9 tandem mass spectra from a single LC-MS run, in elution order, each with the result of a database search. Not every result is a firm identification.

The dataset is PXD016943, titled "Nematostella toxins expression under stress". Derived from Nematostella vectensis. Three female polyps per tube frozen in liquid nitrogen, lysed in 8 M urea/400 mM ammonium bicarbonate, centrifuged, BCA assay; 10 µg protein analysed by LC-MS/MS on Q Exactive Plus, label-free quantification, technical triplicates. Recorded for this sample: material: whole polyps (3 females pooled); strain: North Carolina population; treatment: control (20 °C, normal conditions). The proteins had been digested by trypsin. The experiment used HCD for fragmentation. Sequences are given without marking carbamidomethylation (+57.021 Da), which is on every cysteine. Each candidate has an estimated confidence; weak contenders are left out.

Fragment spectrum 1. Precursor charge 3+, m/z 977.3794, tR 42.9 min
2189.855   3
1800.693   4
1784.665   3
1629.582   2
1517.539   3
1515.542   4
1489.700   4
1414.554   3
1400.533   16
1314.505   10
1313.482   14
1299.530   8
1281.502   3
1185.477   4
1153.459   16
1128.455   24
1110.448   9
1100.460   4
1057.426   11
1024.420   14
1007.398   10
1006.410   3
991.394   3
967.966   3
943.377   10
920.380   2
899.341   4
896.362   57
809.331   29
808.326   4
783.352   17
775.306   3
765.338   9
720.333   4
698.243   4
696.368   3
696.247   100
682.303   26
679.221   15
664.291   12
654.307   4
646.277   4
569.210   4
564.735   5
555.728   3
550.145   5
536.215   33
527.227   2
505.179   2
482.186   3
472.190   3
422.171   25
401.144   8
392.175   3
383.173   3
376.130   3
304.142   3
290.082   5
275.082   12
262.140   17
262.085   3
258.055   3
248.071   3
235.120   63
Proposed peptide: HPSCSITCNAGNNDSCEQSICNCDK as its M+2 isotope (confidence 0.50) or HPSCSITCNAGNN[+0.9840]DSCEQSICNCDK as its M+1 isotope (confidence 0.40)
The 1 Da shift has two readings: isotope or deamidation.
From protein: Phospholipase A2-like central domain-containing protein (NEMVEDRAFT_v1g29089, A7RYD8); Neutral mass: 2929.116 Da (M+2 peak)
Annotated peaks (best match): y2+ = 262.140, y3+ = 422.171, y4+ = 536.215, y5+ = 696.247, y6+ = 809.331, y7+ = 896.362, y8+ = 1024.420, y9+ = 1153.459, y10+ = 1313.482, y11+ = 1400.533, y12+ = 1515.542, y13+ = 1629.582, y15+ = 1800.693, b2+ = 235.120, b4+ = 482.186, b5+ = 569.210, b6+ = 682.303, b7+ = 783.352, b7++ = 392.175, b8+ = 943.377, b8++ = 472.190, b9+ = 1057.426, b10+ = 1128.455, b10++ = 564.735, b11+ = 1185.477, b12+ = 1299.530, b15++ = 808.326, y5-NH3+ = 679.221, y8-H2O+ = 1006.410, y8-NH3+ = 1007.398, b3-H2O+ = 304.142, b6-H2O+ = 664.291, b7-H2O+ = 765.338, b7-H2O++ = 383.173, b10-H2O+ = 1110.448, b10-H2O++ = 555.728, b12-H2O+ = 1281.502, a6+ = 654.307, a10+ = 1100.460, internal SC = 248.071, internal TC = 262.085, internal CN = 275.082, internal CE = 290.082, internal TCN = 376.130, internal GNND = 401.144

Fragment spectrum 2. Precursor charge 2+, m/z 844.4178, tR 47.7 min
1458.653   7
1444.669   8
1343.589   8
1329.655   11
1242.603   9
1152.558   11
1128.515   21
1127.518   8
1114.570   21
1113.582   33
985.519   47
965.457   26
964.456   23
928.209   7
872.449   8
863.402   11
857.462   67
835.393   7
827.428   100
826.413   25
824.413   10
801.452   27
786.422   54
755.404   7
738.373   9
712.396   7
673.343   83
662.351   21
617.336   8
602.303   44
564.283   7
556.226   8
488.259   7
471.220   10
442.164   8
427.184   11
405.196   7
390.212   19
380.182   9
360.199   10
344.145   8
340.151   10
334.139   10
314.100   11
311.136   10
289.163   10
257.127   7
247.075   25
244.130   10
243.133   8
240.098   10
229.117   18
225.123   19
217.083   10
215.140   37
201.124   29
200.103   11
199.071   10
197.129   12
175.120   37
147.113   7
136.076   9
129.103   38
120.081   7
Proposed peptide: ELDSEQQALANQANR as its M+1 isotope (confidence 0.99)
Mods: none; From protein: E3 ubiquitin-protein ligase LRSAM1 (NEMVEDRAFT_v1g241634, A7RYU6); Neutral mass: 1686.821 Da (M+1 peak)
Annotated peaks: y1+ = 175.120, y2+ = 289.163, y3+ = 360.199, y4+ = 488.259, y5+ = 602.303, y6+ = 673.343, y7+ = 786.422, y8+ = 857.462, y9+ = 985.519, y10+ = 1113.582, y12+ = 1329.655, y13+ = 1444.669, b2+ = 243.133, b2-H2O+ = 225.123, b3-H2O+ = 340.151, b4-H2O+ = 427.184, b5-H2O+ = 556.226, a2+ = 215.140, precursor-NH3++ = 835.393, internal SE-H2O = 199.071, internal QA = 200.103, internal LD-CO = 201.124, internal SE = 217.083, internal LD = 229.117, internal QQ = 257.127

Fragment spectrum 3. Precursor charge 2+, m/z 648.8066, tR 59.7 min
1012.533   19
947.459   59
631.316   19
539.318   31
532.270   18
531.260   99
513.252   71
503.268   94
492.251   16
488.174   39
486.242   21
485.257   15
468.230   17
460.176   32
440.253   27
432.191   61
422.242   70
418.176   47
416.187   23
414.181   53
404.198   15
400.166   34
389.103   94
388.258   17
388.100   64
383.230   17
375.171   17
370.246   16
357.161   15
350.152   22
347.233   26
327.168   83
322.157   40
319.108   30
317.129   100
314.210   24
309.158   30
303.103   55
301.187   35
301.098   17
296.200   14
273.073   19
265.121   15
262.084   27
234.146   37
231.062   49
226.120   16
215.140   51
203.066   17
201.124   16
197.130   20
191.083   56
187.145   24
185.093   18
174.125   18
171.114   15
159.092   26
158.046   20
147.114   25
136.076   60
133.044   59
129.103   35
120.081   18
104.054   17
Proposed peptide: YWGGSGPQYPGK (confidence 0.40)
Neutral mass: 1295.599 Da
Annotated peaks: y1+ = 147.114, y3+ = 301.187, y10+ = 947.459, b2+ = 350.152, y1-H2O+ = 129.103, a2+ = 322.157, imm. Y = 136.076, imm. W = 159.092

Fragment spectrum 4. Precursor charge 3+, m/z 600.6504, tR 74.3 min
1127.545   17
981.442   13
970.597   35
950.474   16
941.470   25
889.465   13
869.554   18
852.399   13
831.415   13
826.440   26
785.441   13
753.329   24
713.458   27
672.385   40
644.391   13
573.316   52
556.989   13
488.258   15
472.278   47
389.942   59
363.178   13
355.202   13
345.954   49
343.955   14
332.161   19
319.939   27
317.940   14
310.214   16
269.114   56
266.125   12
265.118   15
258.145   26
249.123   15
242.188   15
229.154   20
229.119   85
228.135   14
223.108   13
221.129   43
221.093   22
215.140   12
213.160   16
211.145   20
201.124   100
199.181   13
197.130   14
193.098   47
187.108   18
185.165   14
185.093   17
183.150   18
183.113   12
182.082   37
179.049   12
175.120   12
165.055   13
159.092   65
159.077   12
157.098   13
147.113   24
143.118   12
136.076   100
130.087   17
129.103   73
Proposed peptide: HGAPPLVWDGTLEAHAK as its M+1 isotope (confidence 0.99)
Mods: none; From protein: SCP domain-containing protein (NEMVEDRAFT_v1g207413, A7S661); Neutral mass: 1798.929 Da (M+1 peak)
Annotated peaks: y1+ = 147.113, y8+ = 826.440, y9+ = 941.470, y10+ = 1127.545, b3+ = 266.125, b4+ = 363.178, b6+ = 573.316, b7+ = 672.385, y1-H2O+ = 129.103, y1-NH3+ = 130.087, y2-NH3+ = 201.124, a7+ = 644.391, internal PLV = 310.214, imm. W = 159.092

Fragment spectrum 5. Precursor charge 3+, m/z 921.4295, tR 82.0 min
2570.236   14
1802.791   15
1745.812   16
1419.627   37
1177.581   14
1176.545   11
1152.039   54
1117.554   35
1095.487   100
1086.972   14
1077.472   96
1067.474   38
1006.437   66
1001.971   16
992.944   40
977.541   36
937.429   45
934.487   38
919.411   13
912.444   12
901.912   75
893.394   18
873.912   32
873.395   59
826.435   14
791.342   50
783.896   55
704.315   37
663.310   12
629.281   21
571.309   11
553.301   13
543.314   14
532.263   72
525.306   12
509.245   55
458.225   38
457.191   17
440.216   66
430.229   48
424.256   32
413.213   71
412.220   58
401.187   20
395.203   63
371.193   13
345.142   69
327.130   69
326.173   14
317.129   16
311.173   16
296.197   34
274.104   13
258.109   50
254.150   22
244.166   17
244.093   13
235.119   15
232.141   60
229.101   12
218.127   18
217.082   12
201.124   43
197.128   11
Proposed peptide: AGESILGMQAGPTQDQVASQSGDHYGR as its M+2 isotope (confidence 0.85)
Mods: none; From protein: Myophilin-like protein (NEMVEDRAFT_v1g203298, A7RWR1); Neutral mass: 2761.267 Da (M+2 peak)
Annotated peaks: y2+ = 232.141, y3+ = 395.203, y4+ = 532.263, y6+ = 704.315, y7+ = 791.342, y8+ = 919.411, y9+ = 1006.437, y10+ = 1077.472, y11+ = 1176.545, y13+ = 1419.627, y16++ = 873.395, y17+ = 1802.791, y17++ = 901.912, y18++ = 937.429, y21++ = 1095.487, y22++ = 1152.039, b3+ = 258.109, b4+ = 345.142, b5+ = 458.225, b6+ = 571.309, y5-H2O+ = 629.281, y17-NH3++ = 893.394, y19-NH3++ = 992.944, y21-NH3++ = 1086.972, b4-H2O+ = 327.130, b5-H2O+ = 440.216, b6-H2O+ = 553.301, a5+ = 430.229, a6+ = 543.314, internal SI = 201.124, internal ES = 217.082, internal QD = 244.093, internal GES = 274.104, internal GMQ = 317.129

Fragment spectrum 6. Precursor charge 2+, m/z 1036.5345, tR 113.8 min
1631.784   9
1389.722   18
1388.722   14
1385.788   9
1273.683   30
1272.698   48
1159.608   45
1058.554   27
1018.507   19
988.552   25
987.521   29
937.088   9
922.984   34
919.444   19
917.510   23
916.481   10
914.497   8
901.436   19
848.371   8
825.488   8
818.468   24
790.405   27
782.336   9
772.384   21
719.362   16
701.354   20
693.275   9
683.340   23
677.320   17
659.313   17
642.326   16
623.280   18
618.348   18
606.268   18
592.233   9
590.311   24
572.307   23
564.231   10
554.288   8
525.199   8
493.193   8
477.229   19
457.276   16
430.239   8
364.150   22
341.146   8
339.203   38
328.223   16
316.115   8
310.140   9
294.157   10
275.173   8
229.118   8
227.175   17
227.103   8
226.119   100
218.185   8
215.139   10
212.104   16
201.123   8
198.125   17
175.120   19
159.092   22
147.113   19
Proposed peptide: SGNSPNEILTAAASLEGNGIR as its M+1 isotope (confidence 0.85)
Mods: none; From protein: VWFA domain-containing protein (NEMVEDRAFT_v1g207953, A7S7E3); Neutral mass: 2071.054 Da (M+1 peak)
Annotated peaks: y1+ = 175.120, y9+ = 916.481, y10+ = 987.521, y11+ = 1058.554, y12+ = 1159.608, y13+ = 1272.698, y14+ = 1385.788, b8-NH3+ = 782.336

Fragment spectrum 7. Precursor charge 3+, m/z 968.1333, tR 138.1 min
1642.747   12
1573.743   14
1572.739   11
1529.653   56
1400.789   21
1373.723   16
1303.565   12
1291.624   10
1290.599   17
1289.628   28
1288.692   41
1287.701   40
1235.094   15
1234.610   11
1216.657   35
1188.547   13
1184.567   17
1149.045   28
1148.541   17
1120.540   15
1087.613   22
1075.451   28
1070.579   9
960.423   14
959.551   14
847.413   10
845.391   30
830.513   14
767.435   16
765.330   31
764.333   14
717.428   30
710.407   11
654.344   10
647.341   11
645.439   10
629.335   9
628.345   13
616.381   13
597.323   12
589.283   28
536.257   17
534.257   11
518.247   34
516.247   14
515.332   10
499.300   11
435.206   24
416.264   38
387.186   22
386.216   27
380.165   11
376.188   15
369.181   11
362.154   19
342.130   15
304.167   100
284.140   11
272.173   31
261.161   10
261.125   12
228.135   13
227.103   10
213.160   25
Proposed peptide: [+43.0058]-LFMTAGPLEEKLPEDIDDGCEINPR (confidence 0.90)
Mods: carbamylation on the N-terminus; Neutral mass: 2901.378 Da
Annotated peaks: y2+ = 272.173, y3+ = 386.216, y4+ = 499.300, y5+ = 628.345, y7+ = 845.391, y8+ = 960.423, y9+ = 1075.451, y10+ = 1188.547, y11+ = 1303.565, y13+ = 1529.653, y13++ = 765.330, y14+ = 1642.747, y20++ = 1148.541, b2+ = 304.167, b3+ = 435.206, b4+ = 536.257, b12+ = 1373.723, b4-H2O+ = 518.247, b5-H2O+ = 589.283, internal PE = 227.103, internal IN = 228.135, internal PED = 342.130, internal FMT-H2O = 362.154, internal EEK-H2O = 369.181, internal FMT = 380.165, internal EEK = 387.186, internal PLEEK = 597.323, internal PLEEKL = 710.407, y20++ iso1 = 1149.045

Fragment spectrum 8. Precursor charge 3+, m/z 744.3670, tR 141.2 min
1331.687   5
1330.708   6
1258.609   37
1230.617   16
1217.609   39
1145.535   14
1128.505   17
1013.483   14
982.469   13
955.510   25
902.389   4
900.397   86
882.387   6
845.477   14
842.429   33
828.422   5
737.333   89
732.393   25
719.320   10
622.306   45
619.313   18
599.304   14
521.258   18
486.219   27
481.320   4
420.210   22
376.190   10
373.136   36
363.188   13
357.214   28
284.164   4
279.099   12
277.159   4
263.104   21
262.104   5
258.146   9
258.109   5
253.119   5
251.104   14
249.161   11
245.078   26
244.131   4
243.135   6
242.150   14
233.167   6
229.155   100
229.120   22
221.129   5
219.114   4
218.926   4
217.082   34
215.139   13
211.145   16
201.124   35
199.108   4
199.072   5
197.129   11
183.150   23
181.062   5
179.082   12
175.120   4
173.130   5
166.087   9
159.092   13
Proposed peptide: DEQLLKDIFDLYDTTGSEK as its M+1 isotope (confidence 0.99)
Mods: none; From protein: EF-hand domain-containing protein (NEMVEDRAFT_v1g106088, A7S688); Neutral mass: 2230.079 Da (M+1 peak)
Annotated peaks: y3+ = 363.188, y4+ = 420.210, y5+ = 521.258, y6+ = 622.306, y7+ = 737.333, y8+ = 900.397, y9+ = 1013.483, y10+ = 1128.505, b2+ = 245.078, b3+ = 373.136, b4+ = 486.219, b5+ = 599.304, b7+ = 842.429, b8+ = 955.510, b10+ = 1217.609, y2-H2O+ = 258.146, y7-H2O+ = 719.320, y8-H2O+ = 882.387, a2+ = 217.082, internal DI-CO = 201.124, internal DI = 229.120, internal QL = 242.150, internal KD = 244.131, internal YD-CO = 251.104, internal EQ = 258.109, internal FD = 263.104, internal YD = 279.099, internal LKD = 357.214, internal DIF = 376.190

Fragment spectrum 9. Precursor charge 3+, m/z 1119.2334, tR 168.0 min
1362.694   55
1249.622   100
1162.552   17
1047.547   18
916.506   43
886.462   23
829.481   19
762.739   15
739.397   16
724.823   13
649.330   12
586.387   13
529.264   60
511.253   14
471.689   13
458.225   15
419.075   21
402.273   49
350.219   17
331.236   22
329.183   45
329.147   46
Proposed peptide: SLQEAPLFYQGATQSAADLLSDMSNEALAIAK as its M+2 isotope (confidence 0.85)
Mods: none; From protein: Opine dehydrogenase domain-containing protein (NEMVEDRAFT_v1g179381, A7RLH1); Neutral mass: 3354.678 Da (M+2 peak)
Annotated peaks: y3+ = 331.236, y4+ = 402.273, y6+ = 586.387, y8+ = 829.481, y9+ = 916.506, y10+ = 1047.547, y12+ = 1249.622, y13+ = 1362.694, b3+ = 329.183, b4+ = 458.225, b5+ = 529.264, b7+ = 739.397, b8+ = 886.462, b5-H2O+ = 511.253, internal QEA = 329.147